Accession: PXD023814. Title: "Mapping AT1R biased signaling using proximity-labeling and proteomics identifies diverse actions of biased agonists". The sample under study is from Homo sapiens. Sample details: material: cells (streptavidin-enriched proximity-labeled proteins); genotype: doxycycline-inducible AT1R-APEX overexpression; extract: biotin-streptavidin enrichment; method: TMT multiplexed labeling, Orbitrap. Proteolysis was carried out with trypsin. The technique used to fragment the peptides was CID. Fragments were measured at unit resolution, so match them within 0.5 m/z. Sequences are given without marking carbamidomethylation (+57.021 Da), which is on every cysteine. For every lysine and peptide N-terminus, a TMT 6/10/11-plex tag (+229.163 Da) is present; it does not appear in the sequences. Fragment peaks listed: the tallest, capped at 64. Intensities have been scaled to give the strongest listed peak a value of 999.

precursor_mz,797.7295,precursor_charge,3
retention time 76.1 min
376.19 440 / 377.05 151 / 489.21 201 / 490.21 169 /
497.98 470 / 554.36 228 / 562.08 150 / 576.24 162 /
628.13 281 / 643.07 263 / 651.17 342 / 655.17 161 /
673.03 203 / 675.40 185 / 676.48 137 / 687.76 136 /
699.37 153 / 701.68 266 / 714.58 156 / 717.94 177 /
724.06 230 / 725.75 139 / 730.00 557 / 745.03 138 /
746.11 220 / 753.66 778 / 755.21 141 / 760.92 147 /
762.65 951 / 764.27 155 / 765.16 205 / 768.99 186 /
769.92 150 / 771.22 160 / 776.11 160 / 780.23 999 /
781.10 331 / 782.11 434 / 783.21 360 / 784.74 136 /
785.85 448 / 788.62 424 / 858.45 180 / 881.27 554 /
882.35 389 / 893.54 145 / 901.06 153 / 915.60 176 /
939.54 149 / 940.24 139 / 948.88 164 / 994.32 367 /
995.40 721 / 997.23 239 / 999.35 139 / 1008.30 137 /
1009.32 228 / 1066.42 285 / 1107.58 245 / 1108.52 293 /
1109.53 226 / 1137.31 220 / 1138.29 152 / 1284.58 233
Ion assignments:
651.17,y6
764.27,y7 +L
1008.30,y9 +DE
1137.31,y10 +E
1284.58,y11 +F
643.07,y11^2
699.37,y12^2 +L
782.11,b4
881.27,b5 +V
994.32,b6 +L
1107.58,b7 +L
939.54,b13^2
997.23,b14^2 +D
730.00,b16^3 +HG
762.65,b17^3 +V
882.35,b5 M+1
1138.29,y10 M+1
Top candidate: FFEEVLLFEDELHDHGVS
Match confidence: very high
Also possible: none close
Theoretical neutral mass: 2390.1633 Da; Precursor mass error: +1.4 ppm; Matched intensity: 32%; Cleavages seen: 12 of 17; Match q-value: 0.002; Protein's organism: Homo sapiens; Cleavage: one end was not made by the enzyme; Stretches of unproven order: F1-E4, D10-E11, H15-G16